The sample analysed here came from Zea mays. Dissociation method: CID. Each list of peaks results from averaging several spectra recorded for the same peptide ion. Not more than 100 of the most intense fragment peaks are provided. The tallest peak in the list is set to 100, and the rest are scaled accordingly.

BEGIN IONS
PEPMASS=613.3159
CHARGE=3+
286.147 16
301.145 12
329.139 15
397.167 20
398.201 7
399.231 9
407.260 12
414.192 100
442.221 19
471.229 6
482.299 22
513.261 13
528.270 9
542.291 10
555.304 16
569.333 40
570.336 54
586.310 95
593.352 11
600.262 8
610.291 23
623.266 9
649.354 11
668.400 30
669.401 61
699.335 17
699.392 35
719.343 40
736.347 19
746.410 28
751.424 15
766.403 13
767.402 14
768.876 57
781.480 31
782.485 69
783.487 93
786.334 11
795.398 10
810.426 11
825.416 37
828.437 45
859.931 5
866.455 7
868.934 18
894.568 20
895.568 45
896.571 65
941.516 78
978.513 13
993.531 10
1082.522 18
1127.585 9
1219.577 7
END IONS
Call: TSIVFAHDTDGTSVLFK
Confidence: 99%
Competing matches: none
Monoisotopic mass: 1836.9258 Da; Bonds covered: 10 of 16; Stretches of unproven order: F5-A6, D8-T9, G11-T12, S13-V14, L15-K17
Matched peaks: y_3 = 407.26; y_5 = 593.35; y_7 = 751.42; y_8 = 866.46; y_10 = 1082.52; y_11 = 1219.58; y_11++ = 610.29; y_13++ = 719.34; y_14++ = 768.88; y_15++ = 825.42; y_16++ = 868.93; y_16-H2O++ = 859.93